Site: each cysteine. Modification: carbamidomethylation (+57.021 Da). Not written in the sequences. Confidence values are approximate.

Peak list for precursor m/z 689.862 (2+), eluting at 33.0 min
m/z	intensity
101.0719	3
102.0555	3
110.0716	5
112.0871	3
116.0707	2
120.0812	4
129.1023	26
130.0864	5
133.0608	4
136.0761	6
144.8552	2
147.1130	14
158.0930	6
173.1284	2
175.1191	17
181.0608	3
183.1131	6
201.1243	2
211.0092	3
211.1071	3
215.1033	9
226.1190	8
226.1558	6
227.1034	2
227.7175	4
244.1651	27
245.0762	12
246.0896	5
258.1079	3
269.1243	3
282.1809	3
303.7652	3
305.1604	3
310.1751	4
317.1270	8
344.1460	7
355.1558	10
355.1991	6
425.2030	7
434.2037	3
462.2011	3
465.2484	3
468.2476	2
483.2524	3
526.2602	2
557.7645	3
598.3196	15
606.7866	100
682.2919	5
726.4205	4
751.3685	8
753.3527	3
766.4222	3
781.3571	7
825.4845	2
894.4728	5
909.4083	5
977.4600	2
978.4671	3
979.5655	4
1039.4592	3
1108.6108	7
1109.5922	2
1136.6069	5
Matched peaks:
y1 +K 147.1130
y2 +P 244.1651
y5 +PQE 598.3196
y6 +K 726.4205
y7 +V 825.4845
b2 +[-17.0265]-QV 211.1071
b3 +V 310.1751
b4 +D 425.2030
y1-H2O 129.1023
y1-NH3 130.0864
y2-H2O 226.1558
y3-H2O 355.1991
y4-H2O 483.2524
a2 183.1131
a3 282.1809
internal-VDE 344.1460
imm(Q) 101.0719
imm(E) 102.0555
Putative peptide: [-17.0265]-QVVDEVKPQEPK
Reliability: very high
Not ruled out: none in contention
Modified residues: cyclisation to pyroglutamate on the N-terminus
Calculated mass: 1377.7140 Da
Bond coverage: 8 of 11
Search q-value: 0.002
Protein match: Protein bangles and beads (bnb, P29746)
Residues: 176-187
Taxon: Drosophila melanogaster
Observed mass: 1377.709 Da

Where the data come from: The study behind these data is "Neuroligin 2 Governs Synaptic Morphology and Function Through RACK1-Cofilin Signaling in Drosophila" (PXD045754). Taxon: Drosophila melanogaster. Pull-down of protein complexes from Drosophila adult head lysates with GFP-Trap agarose or GST antibody plus Protein A/G agarose; trypsin digestion; LC-MS/MS on Q Exactive; searched against UniProt Drosophila proteins. Sample conditions: extract: affinity pull-down. Proteins were digested with trypsin. Fragmentation by HCD; spectra measured on Q Exactive.